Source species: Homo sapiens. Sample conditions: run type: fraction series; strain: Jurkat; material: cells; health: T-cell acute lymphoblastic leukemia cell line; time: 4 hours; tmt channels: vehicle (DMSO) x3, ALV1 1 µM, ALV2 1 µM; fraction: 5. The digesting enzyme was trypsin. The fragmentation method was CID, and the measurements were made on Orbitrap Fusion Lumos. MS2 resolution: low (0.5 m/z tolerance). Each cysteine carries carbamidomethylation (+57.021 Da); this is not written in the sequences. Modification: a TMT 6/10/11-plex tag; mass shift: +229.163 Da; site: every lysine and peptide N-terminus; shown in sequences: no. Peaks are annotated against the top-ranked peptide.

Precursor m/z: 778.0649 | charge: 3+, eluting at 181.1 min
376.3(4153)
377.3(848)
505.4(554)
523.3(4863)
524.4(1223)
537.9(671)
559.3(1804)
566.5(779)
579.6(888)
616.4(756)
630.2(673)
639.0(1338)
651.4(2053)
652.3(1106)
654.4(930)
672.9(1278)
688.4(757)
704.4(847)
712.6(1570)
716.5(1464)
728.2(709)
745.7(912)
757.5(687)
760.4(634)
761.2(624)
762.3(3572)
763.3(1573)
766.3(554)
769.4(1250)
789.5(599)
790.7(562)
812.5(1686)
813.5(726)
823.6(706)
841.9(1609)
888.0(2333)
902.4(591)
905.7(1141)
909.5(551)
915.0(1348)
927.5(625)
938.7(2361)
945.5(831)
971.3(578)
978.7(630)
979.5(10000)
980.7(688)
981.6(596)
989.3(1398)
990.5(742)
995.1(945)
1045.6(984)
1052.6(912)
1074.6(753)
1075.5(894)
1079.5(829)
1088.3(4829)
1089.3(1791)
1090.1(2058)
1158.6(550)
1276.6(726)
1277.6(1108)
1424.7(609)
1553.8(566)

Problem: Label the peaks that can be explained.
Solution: 376.3 y1, 377.3 y1 isotope, 505.4 y2-H2O, 523.3 y2, 524.4 y2 isotope, 537.9 b7++, 639.0 b9++, 651.4 y3, 652.3 y3 isotope, 712.6 b10++, 762.3 y4-H2O, 763.3 y4-H2O isotope, 812.5 b5, 813.5 b5 isotope, 905.7 b13++, 927.5 b6, 1074.6 b7, 1276.6 b9

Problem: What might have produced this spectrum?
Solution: VLQELDM(ox)SDFEEQFK 99%

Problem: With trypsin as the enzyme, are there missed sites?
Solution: It has none.